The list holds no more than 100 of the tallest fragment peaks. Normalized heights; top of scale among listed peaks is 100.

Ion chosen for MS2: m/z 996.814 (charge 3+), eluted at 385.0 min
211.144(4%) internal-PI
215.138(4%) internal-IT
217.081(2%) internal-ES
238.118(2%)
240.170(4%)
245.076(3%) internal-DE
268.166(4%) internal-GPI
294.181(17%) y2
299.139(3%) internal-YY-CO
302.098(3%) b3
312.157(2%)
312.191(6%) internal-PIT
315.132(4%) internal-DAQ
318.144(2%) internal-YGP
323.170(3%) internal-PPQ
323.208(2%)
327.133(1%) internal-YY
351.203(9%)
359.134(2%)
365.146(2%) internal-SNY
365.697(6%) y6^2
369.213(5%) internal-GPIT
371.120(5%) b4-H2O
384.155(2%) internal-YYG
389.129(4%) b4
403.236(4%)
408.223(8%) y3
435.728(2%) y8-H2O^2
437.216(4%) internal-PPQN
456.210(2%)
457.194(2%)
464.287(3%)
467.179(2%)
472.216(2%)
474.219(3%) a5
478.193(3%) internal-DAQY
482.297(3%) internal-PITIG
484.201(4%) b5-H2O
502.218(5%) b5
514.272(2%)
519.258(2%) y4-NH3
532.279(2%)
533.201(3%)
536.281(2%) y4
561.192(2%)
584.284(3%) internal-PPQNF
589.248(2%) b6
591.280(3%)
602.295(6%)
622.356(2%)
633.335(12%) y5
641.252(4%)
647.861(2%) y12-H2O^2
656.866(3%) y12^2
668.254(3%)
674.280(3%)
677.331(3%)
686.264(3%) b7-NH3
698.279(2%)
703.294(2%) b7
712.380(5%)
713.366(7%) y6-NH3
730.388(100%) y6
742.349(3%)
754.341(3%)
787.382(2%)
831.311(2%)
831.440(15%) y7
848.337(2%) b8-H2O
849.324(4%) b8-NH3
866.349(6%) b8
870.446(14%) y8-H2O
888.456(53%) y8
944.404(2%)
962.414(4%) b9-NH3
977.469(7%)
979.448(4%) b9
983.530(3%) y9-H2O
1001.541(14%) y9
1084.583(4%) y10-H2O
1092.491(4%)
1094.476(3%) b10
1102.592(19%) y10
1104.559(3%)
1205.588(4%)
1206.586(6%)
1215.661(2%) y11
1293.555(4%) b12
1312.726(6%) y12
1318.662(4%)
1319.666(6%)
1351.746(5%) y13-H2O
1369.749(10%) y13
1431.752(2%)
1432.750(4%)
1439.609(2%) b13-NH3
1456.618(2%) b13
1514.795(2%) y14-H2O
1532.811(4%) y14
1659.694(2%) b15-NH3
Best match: GDESLSNYLDAQYYGPITIGTPPQNFK
Match probability: 99%
Matched intensity: 77% | Bond coverage: 22 of 26 | Stretches of unproven order: G1-E3, A11-Q12, F26-K27

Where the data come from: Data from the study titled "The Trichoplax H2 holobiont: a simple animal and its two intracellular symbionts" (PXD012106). The biological material was derived from Trichoplax sp. H2. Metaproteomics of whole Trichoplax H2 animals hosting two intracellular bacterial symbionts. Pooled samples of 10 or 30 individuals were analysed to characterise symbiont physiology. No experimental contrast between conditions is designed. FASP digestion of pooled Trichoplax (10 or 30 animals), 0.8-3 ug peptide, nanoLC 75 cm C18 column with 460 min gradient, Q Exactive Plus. Sample details: material: whole animals. Proteins were subjected to digestion with trypsin. The spectra were recorded with HCD fragmentation.